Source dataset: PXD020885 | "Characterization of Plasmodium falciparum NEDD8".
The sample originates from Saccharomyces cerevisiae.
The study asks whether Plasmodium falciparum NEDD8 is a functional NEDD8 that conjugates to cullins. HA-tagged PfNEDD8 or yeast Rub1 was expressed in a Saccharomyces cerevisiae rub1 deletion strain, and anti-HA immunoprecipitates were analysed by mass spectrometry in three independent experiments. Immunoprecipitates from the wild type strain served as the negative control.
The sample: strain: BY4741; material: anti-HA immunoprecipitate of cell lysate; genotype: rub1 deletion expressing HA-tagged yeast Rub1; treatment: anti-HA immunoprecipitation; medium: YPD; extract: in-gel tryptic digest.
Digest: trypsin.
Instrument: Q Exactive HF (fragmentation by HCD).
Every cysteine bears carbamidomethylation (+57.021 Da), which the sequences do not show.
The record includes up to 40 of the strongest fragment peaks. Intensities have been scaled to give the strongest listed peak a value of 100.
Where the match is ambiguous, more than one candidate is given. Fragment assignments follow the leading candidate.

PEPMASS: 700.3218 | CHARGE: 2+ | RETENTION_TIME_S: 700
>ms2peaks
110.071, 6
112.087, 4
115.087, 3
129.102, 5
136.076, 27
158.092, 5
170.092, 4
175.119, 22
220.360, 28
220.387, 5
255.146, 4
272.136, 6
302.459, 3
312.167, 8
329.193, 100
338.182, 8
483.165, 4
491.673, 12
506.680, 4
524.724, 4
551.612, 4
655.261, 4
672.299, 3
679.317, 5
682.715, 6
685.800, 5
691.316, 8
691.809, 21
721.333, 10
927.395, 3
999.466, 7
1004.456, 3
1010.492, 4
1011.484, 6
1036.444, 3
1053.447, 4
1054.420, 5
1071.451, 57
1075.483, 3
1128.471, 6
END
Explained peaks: [(175.119, "y1 +R"), (329.193, "y3 +GP"), (721.333, "y7"), (679.317, "b7"), (1071.451, "b11"), (1128.471, "b12 +G"), (158.092, "y1-NH3"), (255.146, "y2-NH3"), (312.167, "y3-NH3"), (1075.483, "y11-NH3"), (1053.447, "b11-H2O"), (1054.420, "b11-NH3"), (691.316, "precursor-H2O++"), (691.809, "precursor-NH3++"), (112.087, "imm R-NH3"), (136.076, "imm Y")]
Shortlist:
1) GSYGGSR[Methyl]GGYDGPR | speculative, 30%
Neutral mass: 1398.629 Da